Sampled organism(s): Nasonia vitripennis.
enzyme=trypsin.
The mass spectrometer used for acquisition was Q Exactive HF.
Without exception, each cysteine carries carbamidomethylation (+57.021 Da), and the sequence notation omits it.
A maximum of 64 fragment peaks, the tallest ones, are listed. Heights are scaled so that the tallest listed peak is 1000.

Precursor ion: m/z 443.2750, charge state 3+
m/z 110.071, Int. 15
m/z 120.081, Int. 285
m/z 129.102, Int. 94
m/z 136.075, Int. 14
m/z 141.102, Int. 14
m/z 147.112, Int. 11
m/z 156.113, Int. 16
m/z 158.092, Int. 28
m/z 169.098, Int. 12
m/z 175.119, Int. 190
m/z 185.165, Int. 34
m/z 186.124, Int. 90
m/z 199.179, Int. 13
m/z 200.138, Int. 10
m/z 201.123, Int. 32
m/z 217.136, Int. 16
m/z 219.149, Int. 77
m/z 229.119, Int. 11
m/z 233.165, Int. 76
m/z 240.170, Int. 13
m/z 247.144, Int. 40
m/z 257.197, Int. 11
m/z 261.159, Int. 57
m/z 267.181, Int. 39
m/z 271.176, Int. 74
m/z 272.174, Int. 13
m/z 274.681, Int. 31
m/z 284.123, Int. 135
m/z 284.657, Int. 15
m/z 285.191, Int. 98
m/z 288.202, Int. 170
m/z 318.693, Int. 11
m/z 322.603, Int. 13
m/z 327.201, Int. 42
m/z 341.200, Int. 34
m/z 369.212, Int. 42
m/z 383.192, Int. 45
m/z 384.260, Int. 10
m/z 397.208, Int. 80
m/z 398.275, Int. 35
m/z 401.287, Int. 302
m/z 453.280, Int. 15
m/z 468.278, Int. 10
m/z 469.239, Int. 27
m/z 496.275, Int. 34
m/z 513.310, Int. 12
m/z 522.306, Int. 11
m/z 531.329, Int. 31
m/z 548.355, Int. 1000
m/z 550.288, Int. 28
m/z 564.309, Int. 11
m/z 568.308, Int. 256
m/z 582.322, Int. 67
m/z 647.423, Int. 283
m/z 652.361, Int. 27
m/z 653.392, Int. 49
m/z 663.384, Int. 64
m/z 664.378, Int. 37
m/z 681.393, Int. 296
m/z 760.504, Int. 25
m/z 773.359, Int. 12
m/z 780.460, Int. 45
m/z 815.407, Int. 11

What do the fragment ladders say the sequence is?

Precursor: m/z 443.2750; charge: 3+; neutral mass: 1326.803 Da.

Reading the y ions from the C-terminus, with water plus a proton (19.018) as the start:
y1 175.119: +156.101 = R
y2 288.202: +113.083 = L/I
y3 401.287: +113.085 = L/I
y4 548.355: +147.068 = F
y5 647.423: +99.068 = V
y6 760.504: +113.081 = L/I
From the end of the y ladder to the whole peptide (MH+): 567.31 = a gap of unknown composition

b series (read from the N-terminus; start 1.007, a proton):
b2 186.124: +185.117 = tentatively G + K, order unknown
b3 285.191: +99.067 = V
b5 453.280: +168.089 = tentatively A + P, order unknown
b6 568.308: +115.028 = D
b7 681.393: +113.085 = L/I
b8 780.460: +99.067 = V

The steps fix [185.117]V[168.089]DLVFLLR, where a mass stands for residues that they leave open. Read L as L or I.

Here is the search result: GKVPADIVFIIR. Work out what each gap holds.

The gap of 185.117 is GK, calculated 185.116.
The gap of 168.089 is PA, calculated 168.090.
The whole peptide comes to 1326.802 Da, against 1326.803 measured.

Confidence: 0.99
Labelled peaks:
y(1) 175.119
y(2) 288.202
y(3) 401.287
y(4) 548.355
y(4)++ 274.681
y(5) 647.423
y(6) 760.504
b(2) 186.124
b(3) 285.191
b(5) 453.280
b(6) 568.308
b(6)++ 284.657
b(7) 681.393
b(7)++ 341.200
b(8) 780.460
y(1)-NH3 158.092
y(2)-NH3 271.176
y(3)-NH3 384.260
y(4)-NH3 531.329
y(9)-H2O++ 513.310
b(2)-NH3 169.098
b(3)-H2O 267.181
b(7)-H2O 663.384
a(3) 257.197
a(7) 653.392
internal DI-CO 201.123
internal VF-CO 219.149
internal DI 229.119
internal FI-CO 233.165
internal VF 247.144
internal FI 261.159
internal PAD 284.123
internal VPAD 383.192
internal PADI 397.208
internal PADIV 496.275
immonium F 120.081